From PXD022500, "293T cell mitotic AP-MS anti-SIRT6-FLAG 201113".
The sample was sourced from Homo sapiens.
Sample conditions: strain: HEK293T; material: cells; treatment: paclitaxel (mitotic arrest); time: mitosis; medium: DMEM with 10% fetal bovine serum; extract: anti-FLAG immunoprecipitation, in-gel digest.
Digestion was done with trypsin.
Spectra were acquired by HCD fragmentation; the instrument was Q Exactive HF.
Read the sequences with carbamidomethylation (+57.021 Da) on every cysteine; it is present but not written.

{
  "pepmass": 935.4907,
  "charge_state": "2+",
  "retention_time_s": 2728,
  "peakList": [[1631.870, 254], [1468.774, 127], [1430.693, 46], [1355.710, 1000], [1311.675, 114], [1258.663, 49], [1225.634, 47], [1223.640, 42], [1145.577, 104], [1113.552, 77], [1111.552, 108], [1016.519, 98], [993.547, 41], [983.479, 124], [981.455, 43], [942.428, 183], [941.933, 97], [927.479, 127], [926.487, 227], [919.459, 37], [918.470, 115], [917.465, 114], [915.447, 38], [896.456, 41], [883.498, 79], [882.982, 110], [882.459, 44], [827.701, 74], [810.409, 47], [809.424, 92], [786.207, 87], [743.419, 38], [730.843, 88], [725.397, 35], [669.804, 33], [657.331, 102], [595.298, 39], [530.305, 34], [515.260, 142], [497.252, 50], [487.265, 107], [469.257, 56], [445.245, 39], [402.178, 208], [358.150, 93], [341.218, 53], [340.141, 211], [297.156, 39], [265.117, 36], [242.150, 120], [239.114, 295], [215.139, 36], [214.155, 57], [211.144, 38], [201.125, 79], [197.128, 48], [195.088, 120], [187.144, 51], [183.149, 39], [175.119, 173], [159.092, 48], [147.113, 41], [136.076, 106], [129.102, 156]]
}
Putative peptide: HTYLPLEVCNIVAGQR
Posterior probability: 0.99
Molecular formula: C82H132N24O24S | Error: +5.4 ppm | Share of listed intensity explained: 53% | Backbone bonds with an ion: 10 of 15 | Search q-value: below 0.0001 | Residues whose order the peaks leave open: H1-T2, N10-I11, V12-Q15
Peak identities: 136.08 is imm(Y), 175.12 is y1, 183.15 is internal LP-CO, 211.14 is internal LP, 239.11 is b2, 265.12 is internal TY, 341.22 is internal IVAG, 402.18 is b3, 487.27 is a4, 497.25 is b4-H2O, 515.26 is b4, 530.31 is y5, 725.40 is b6, 917.47 is y8, 918.47 is y8 M+1, 926.49 is precursor-H2O^2, 1016.52 is y9, 1113.55 is b9, 1145.58 is y10, 1258.66 is y11, 1355.71 is y12, 1468.77 is y13, 1631.87 is y14